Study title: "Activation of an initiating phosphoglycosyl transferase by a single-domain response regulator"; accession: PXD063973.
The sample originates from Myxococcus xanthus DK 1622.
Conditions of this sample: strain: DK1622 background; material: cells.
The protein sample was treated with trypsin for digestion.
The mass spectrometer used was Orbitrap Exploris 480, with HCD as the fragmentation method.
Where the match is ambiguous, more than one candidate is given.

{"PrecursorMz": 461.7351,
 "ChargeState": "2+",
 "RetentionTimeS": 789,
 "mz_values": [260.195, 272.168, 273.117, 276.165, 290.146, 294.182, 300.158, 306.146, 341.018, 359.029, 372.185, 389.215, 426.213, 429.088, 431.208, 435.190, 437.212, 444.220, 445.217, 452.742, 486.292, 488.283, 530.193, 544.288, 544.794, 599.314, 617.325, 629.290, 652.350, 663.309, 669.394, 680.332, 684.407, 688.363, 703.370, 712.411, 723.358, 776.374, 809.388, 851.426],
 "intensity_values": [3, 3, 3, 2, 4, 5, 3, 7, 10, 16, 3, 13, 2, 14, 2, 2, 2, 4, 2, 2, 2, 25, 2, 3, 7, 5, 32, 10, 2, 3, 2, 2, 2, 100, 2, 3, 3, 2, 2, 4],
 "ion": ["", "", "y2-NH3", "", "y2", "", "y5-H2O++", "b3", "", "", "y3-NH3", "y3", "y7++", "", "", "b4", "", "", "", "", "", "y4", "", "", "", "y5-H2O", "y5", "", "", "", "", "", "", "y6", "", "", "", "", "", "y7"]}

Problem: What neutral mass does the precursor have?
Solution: From (m/z − 1.00728) × 2 we get 921.456 Da.

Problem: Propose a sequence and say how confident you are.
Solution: AYAEVVDR
Confidence in the match: confident
Also possible: none found

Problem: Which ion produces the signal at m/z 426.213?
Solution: Peak at m/z 426.213, assigned y7++: the last 7 residues (YAEVVDR), charge 2+.